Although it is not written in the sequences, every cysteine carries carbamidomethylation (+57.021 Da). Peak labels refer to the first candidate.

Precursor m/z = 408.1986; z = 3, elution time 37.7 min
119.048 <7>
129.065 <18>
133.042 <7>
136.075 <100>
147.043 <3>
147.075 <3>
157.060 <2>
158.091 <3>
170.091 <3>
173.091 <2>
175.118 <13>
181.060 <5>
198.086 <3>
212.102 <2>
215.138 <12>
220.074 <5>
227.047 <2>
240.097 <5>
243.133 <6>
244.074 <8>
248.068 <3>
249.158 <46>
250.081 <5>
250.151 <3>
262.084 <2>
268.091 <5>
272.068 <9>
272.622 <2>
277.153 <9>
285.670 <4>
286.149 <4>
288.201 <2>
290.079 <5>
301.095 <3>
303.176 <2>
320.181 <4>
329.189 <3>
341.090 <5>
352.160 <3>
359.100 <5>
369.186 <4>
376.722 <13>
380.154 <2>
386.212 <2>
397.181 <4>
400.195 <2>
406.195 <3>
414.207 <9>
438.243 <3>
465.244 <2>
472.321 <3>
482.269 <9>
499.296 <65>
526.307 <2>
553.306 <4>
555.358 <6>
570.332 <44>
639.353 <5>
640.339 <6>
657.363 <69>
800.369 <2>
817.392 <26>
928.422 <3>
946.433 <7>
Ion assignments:
136.075  immonium Y
657.363  y6
499.296  y4
249.158  a2
570.332  y5
817.392  y7
175.118  y1
215.138  internal-LE-CO
482.269  y4-NH3
272.068  internal-EC-H2O
277.153  b2
133.042  immonium C(cam)
946.433  y8
243.133  internal-LE
640.339  y6-NH3
220.074  internal-CS-CO
639.353  y6-H2O
290.079  internal-EC
286.149  y2-NH3
320.181  y6-H2O²⁺
553.306  y5-NH3
369.186  y3-NH3
285.670  y5²⁺
250.151  y4²⁺
248.068  internal-CS
928.422  y8-H2O
406.195  b3
158.091  y1-NH3
329.189  y6²⁺
800.369  y7-NH3
212.102  internal-T[Dehydrated]Q
262.084  internal-EC-CO
303.176  y2
400.195  y7-H2O²⁺
386.212  y3
Candidate: YLECSALT[Dehydrated]QR (very likely)
Theoretical neutral mass: 1221.5812 Da | Error: -5.9 ppm | Matched intensity: 79% | Bond coverage: 8 of 9 | Observed mass: 1221.574 Da | Stretches of unproven order: Y1-L2

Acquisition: The biological source of the sample is Mus musculus. The study asks how the Rac-GEF Tiam1 controls neutrophil adhesion, migration and effector responses. Proteins binding nucleotide-free GST-Rac1-G15A were pulled down from fMLP-stimulated wild type and Tiam1 knockout mouse neutrophils and identified by mass spectrometry. The proteins were cleaved with trypsin. Fragmentation by HCD; spectra measured on Orbitrap Fusion Lumos.